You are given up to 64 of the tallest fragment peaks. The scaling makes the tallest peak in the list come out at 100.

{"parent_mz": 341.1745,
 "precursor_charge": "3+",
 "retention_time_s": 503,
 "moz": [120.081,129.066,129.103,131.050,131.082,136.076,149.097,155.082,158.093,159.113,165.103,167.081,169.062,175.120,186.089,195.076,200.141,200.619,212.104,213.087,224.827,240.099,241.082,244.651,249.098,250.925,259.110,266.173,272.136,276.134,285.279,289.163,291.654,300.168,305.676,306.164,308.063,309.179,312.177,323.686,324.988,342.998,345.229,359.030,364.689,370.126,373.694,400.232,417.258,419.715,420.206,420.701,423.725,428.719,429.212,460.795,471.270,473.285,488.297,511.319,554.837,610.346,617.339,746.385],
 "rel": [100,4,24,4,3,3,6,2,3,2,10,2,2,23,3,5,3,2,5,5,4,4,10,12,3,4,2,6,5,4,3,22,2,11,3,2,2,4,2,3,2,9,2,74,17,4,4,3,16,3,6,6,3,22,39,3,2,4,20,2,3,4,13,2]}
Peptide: FQEEAKNR (prob. 0.99)
Chemical formula: C43H68N14O15
Mass error: +2.7 ppm
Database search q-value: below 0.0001
Residues whose order the peaks leave open: F1-Q2
Assigned peaks: {"imm F": 120.081, "y1-NH3": 158.093, "y1": 175.120, "internal AK": 200.141, "y3-NH3++": 200.619, "y4++": 244.651, "b2-NH3": 259.110, "y2-NH3": 272.136, "b2": 276.134, "y2": 289.163, "y5-H2O++": 300.168, "y6-H2O++": 364.689, "y6++": 373.694, "y3-NH3": 400.232, "y3": 417.258, "y7-H2O++": 428.719, "y7-NH3++": 429.212, "y4-NH3": 471.270, "y4": 488.297, "y5": 617.339, "y6": 746.385}

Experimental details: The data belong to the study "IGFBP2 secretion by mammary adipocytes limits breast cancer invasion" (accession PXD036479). Source organism: Homo sapiens. Digestion: trypsin. Measured on Q Exactive HF (HCD).